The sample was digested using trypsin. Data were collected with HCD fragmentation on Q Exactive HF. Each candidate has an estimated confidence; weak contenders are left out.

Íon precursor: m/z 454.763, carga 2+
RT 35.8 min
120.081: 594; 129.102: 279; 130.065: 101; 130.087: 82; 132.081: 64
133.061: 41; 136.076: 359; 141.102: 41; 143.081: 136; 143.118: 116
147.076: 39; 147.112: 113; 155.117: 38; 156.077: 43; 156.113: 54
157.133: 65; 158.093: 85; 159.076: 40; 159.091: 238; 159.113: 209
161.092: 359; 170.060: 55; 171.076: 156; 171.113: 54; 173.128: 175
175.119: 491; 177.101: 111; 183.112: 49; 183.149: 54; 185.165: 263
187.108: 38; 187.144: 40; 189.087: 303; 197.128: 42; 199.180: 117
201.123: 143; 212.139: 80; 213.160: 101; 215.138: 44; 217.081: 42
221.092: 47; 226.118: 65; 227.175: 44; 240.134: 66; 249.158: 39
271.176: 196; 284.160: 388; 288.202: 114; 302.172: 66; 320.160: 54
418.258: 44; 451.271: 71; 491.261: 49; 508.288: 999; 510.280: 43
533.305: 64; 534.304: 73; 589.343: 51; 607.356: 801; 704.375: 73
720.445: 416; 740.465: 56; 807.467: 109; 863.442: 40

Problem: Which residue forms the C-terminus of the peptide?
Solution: Residue: arginine (R).

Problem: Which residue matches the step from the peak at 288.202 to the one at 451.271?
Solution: A gap of 163.069 fits tyrosine (Y), residue mass 163.063.

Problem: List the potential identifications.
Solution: TSLVGYLR
ID confidence: very strong

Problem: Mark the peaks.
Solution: immonium Y (136.076) | y_1-NH3 (158.093) | a_2 (161.092) | b_2-H2O (171.076) | internal SL-CO (173.128) | y_1 (175.119) | internal SL-H2O (183.112) | internal LV-CO (185.165) | b_2 (189.087) | internal SL (201.123) | internal LV (213.160) | internal GY (221.092) | y_2-NH3 (271.176) | b_3-H2O (284.160) | y_2 (288.202) | b_3 (302.172) | internal VGY (320.160) | y_3 (451.271) | y_4-NH3 (491.261) | y_4 (508.288) | y_5 (607.356) | y_6 (720.445) | y_7 (807.467)